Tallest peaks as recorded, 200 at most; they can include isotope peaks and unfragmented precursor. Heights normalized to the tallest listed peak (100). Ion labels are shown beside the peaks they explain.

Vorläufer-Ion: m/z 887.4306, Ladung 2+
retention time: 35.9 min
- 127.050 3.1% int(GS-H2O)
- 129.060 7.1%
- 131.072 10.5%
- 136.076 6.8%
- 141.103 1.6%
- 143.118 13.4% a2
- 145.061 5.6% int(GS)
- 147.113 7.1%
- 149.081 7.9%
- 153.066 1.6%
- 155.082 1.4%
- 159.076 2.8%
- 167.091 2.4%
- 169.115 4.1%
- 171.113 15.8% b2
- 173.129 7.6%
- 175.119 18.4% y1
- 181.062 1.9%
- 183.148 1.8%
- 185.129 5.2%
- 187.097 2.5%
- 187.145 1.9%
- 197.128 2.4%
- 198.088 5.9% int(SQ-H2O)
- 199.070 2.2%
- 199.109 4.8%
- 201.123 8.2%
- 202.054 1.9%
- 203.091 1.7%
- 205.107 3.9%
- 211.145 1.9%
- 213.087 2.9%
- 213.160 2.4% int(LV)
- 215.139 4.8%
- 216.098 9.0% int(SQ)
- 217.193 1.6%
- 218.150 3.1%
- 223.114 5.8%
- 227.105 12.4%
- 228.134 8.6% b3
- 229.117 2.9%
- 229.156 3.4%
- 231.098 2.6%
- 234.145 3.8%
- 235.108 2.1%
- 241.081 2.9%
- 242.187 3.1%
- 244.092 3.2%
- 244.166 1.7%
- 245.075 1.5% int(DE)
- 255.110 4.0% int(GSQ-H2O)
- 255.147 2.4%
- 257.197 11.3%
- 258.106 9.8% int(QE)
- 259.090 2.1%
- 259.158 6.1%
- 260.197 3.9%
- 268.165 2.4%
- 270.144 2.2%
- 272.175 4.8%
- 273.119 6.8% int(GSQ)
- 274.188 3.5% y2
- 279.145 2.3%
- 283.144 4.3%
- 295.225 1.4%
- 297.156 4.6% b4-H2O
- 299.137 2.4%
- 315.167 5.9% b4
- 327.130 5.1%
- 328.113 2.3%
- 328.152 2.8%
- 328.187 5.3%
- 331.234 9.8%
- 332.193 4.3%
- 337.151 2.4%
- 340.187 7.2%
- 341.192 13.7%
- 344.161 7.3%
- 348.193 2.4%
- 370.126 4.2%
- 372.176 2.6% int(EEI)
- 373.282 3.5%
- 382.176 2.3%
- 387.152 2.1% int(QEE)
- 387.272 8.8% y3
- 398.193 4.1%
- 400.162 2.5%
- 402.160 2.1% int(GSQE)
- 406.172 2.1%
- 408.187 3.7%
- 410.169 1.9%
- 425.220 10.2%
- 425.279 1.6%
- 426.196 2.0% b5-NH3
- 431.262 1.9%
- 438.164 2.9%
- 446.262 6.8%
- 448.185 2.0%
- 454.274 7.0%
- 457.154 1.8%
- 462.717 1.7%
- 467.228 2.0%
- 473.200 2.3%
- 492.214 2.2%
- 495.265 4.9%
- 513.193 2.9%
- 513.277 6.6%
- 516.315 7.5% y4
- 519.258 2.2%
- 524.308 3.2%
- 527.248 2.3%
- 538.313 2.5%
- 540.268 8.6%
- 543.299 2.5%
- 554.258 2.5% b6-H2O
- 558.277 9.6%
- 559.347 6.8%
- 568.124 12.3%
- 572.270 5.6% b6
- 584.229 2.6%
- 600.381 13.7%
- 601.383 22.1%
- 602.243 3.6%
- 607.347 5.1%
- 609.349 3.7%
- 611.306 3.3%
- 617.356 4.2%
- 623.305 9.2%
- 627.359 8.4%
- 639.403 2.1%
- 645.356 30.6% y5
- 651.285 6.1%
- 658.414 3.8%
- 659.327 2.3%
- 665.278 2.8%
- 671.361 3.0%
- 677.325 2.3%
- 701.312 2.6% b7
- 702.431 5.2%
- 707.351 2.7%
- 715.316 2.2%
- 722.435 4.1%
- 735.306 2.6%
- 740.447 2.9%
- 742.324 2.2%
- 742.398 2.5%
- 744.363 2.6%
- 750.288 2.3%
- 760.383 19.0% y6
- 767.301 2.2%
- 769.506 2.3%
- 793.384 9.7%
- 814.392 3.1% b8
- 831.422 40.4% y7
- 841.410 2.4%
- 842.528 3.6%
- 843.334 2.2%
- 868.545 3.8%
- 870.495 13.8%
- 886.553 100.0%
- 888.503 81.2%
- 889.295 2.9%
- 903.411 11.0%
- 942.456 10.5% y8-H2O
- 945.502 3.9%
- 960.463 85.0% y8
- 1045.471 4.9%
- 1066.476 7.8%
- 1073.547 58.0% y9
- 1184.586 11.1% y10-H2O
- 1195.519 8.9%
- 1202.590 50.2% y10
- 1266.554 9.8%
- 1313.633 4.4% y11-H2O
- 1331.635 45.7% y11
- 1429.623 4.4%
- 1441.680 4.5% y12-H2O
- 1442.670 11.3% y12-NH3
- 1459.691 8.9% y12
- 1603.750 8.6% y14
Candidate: VAGSQEEIEADEELVR
Est. probability: 0.99
Mods: none | Elemental formula: C73H120N20O31 | Theoretical neutral mass: 1772.8428 Da | Precursor mass error: +2.1 ppm | Bonds covered: 14 of 15 | Order taken from the database: V1-A2

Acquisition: Recorded for this sample: organism: Physcomitrella patens. Proteins were digested with trypsin. The instrument used was Q Exactive.